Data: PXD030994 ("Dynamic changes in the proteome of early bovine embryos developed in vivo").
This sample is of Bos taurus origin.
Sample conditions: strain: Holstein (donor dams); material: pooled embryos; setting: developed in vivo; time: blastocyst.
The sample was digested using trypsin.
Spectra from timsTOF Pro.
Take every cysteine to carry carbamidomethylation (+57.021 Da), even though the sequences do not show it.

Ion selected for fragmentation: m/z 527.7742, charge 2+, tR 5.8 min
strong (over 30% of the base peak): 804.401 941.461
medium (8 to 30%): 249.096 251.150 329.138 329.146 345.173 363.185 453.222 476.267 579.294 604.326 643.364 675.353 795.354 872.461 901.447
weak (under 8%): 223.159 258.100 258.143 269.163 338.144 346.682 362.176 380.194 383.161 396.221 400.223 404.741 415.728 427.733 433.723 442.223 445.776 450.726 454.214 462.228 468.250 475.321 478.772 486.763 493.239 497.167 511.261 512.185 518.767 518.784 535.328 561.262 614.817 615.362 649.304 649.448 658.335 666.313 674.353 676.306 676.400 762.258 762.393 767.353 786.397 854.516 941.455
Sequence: LHEAQLSEK
Match confidence: near certain, 99%
Modifications: none
Theoretical neutral mass: 1053.5455 Da
Precursor mass error: -11.0 ppm
Matched intensity: 54%
Bonds covered: 6 of 8
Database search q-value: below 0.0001
Source protein: Nuclear pore complex protein Nup155 (NUP155, A0A3Q1M9F3)
Species: Bos taurus
Measured neutral mass: 1053.534 Da
Explained peaks: y7 804.401 | y8 941.461 | b2 251.150 | b6-NH3 675.353 | b5 579.294 | y5 604.326 | y3-H2O 345.173 | y4 476.267 | y3 363.185 | b6-H2O 674.353 | b6^2+ 346.682 | b3-H2O 362.176 | internal EAQL 442.223 | internal HEA 338.144 | prec-H2O^2+ 518.767 | y8-H2O^2+ 462.228 | y7-H2O 786.397 | y6-NH3 658.335 | b3 380.194 | y2-H2O 258.143